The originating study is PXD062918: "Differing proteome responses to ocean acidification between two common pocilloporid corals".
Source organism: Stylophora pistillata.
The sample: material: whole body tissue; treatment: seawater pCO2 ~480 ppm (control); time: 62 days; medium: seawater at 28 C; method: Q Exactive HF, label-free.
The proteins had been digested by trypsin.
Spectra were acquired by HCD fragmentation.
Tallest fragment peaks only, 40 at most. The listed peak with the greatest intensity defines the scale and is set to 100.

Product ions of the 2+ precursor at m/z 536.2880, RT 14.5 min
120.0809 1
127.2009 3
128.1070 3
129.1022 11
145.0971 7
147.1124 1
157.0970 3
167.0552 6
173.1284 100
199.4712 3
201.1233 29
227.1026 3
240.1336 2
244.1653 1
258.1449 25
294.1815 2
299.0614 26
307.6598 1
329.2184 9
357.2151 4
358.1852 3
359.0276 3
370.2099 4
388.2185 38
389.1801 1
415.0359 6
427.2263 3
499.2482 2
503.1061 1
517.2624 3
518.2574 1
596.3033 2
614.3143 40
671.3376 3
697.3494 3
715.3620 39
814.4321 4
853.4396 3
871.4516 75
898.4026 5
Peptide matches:
  SIGVTPEPSGK - 99%
Calculated monoisotopic mass: 1070.5608 Da; Error: +0.6 ppm; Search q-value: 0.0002; From protein: Large ribosomal subunit protein eL28 (RPL28, A0A2B4SHD2); Protein positions: 28-38; Organism: Stylophora pistillata
Annotation:
m/z 147.11: y1
m/z 388.22: y4
m/z 517.26: y5
m/z 614.31: y6
m/z 307.66: y6++
m/z 715.36: y7
m/z 358.19: y7++
m/z 814.43: y8
m/z 871.45: y9
m/z 201.12: b2
m/z 258.14: b3
m/z 357.22: b4
m/z 129.10: y1-H2O
m/z 370.21: y4-H2O
m/z 499.25: y5-H2O
m/z 596.30: y6-H2O
m/z 697.35: y7-H2O
m/z 853.44: y9-H2O
m/z 427.23: y9-H2O++
m/z 240.13: b3-H2O
m/z 173.13: a2
m/z 329.22: a4
m/z 157.10: int. GV
m/z 227.10: int. PE